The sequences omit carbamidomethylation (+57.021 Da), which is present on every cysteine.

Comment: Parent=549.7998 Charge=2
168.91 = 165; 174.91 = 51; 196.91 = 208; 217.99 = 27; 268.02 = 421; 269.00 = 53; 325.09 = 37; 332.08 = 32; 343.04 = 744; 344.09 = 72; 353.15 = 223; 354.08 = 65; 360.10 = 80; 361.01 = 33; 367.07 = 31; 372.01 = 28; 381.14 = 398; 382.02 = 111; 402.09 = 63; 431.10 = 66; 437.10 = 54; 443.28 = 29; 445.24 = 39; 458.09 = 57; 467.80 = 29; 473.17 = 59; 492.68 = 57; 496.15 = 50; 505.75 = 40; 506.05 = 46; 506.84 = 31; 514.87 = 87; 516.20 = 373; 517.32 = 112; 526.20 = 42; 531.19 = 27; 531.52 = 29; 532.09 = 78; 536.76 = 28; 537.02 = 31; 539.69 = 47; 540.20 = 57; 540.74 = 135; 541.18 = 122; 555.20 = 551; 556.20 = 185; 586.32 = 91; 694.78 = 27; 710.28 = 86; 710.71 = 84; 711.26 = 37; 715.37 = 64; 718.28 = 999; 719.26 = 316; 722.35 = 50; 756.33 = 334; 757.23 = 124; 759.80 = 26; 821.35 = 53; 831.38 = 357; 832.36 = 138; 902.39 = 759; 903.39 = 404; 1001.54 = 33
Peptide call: PVAIYPDPAR [75%]; alternatively PVALYPDPAR [20%]
I/L variants: identical fragment masses.
Observed mass: 1097.585 Da
Fragment ions (first sequence): a2 (168.91) | y1 (174.91) | b2 (196.91) | b3 (268.02) | y3-H2O (325.09) | y3 (343.04) | a4 (353.15) | b4 (381.14) | b4 13C (382.02) | y4 (458.09) | b5-H2O (526.20) | p-H2O++ (540.74) | y5 (555.20) | y5 13C (556.20) | y6 (718.28) | y6 13C (719.26) | b7 (756.33) | b7 13C (757.23) | y7 (831.38) | y7 13C (832.36) | y8 (902.39) | y8 13C (903.39) | y9 (1001.54)

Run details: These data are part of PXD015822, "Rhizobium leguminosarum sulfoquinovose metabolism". Source organism: Rhizobium cf. leguminosarum. Experimental condition: material: whole cell lysate; treatment: sulfoquinovose. For digestion, trypsin was used. Setup: LTQ Orbitrap Elite, CID. Low-resolution MS/MS; allow 0.5 m/z on fragment masses.